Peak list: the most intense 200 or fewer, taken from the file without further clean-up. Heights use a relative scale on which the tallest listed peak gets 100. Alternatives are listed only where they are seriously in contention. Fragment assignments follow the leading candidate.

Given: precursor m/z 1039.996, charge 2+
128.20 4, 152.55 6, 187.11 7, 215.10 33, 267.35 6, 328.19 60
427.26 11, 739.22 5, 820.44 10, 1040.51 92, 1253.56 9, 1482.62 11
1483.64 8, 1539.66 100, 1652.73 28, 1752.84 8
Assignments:
1539.66 → y(15)
328.19 → b(3)
215.10 → b(2)
1652.73 → y(16)
1482.62 → y(14)
427.26 → b(4)
820.44 → y(7)
1253.56 → y(11)
187.11 → a(2)
Putative peptide: DVLVIGGGDTGC[Carbamidomethyl]DC[Carbamidomethyl]IATSLR
Probability correct: 0.90
PTMs: carbamidomethylation on C12 and carbamidomethylation on C14
Elemental formula: C84H143N25O32S2
Monoisotopic mass: 2077.9772 Da
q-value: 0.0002
Neutral mass: 2077.977 Da

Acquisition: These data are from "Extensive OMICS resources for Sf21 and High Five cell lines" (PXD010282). Organisms in this study: Spodoptera frugiperda and Trichoplusia ni. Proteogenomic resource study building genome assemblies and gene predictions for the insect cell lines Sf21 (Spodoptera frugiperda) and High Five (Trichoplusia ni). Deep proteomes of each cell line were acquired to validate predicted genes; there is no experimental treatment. Recorded for this sample: strain: High Five; material: cells; extract: tryptic peptides, high pH reversed-phase prefractionated; method: MaxQuant Andromeda peak list, HCD FTMS. Cleaved with trypsin. Fragment peaks have been charge-reduced to 1+ wherever their charge could be determined.